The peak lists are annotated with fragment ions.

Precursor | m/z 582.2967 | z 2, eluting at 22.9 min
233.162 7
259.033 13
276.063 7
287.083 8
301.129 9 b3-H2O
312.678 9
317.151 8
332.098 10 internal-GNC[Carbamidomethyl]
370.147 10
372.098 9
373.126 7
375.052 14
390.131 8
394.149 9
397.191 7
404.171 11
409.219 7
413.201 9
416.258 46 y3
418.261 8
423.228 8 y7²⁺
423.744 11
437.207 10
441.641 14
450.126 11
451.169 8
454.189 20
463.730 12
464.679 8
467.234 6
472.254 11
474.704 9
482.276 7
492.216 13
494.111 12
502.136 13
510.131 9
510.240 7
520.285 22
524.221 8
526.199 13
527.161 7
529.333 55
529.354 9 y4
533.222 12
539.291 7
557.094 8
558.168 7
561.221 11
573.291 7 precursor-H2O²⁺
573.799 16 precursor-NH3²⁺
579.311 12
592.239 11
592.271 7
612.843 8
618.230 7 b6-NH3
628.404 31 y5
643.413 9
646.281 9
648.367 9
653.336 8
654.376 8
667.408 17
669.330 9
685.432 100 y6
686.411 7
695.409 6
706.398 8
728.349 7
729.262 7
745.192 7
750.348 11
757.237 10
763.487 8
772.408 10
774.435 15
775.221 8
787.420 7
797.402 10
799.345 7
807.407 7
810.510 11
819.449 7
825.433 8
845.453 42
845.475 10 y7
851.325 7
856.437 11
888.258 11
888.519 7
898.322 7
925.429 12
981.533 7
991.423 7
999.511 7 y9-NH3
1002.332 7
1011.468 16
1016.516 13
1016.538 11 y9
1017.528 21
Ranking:
#1 FGNC[Carbamidomethyl]GVILQR (0.99)
Monoisotopic mass: 1162.5917 Da
Error: -11.0 ppm
Share of listed intensity explained: 23%
Backbone bonds with an ion: 6 of 9
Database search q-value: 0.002
Observed mass: 1162.579 Da
Order not fixed by the main ion series: G2-N3, L8-R10

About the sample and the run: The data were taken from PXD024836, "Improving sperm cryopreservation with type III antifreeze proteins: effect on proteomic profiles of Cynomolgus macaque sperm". The digestion used trypsin. Spectrometer: timsTOF Pro.